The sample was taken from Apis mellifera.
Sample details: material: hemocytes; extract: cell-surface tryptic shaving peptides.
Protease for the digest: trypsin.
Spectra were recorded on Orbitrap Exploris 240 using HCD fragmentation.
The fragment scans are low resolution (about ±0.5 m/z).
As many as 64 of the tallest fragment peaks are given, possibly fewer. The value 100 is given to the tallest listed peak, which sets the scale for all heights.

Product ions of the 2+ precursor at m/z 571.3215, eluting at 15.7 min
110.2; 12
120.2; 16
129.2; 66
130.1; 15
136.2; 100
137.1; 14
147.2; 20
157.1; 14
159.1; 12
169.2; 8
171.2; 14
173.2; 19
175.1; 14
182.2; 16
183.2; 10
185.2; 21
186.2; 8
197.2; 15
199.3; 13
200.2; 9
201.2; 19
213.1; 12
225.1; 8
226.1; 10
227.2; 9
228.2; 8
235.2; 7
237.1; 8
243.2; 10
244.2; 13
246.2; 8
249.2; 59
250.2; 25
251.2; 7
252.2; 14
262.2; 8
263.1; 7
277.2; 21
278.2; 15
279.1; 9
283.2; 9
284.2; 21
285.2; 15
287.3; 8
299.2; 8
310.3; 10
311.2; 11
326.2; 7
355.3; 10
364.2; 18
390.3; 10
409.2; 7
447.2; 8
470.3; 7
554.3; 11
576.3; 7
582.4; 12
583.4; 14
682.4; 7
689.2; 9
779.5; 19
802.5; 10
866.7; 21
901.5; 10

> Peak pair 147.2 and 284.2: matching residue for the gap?
The gap is 137.0, which matches histidine (H), residue mass 137.1.

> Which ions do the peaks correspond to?
147.2 = y1, 284.2 = y2, 355.3 = y3, 582.4 = y5, 277.2 = b2, 364.2 = b3, 129.2 = y1-H2O, 249.2 = a2, 110.2 = Imm-H

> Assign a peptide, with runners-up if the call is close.
YLSPVLNAHK (confident)

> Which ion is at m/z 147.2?
The m/z 147.2 peak is y1, meaning the last residue (K), charge 1+.

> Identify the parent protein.
Hemocytin isoform X1 (LOC411597, A0A7M7GRN2), residues 165 to 174.

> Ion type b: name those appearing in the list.
b2 and b3.

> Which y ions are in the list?
y1, y2, y3 and y5.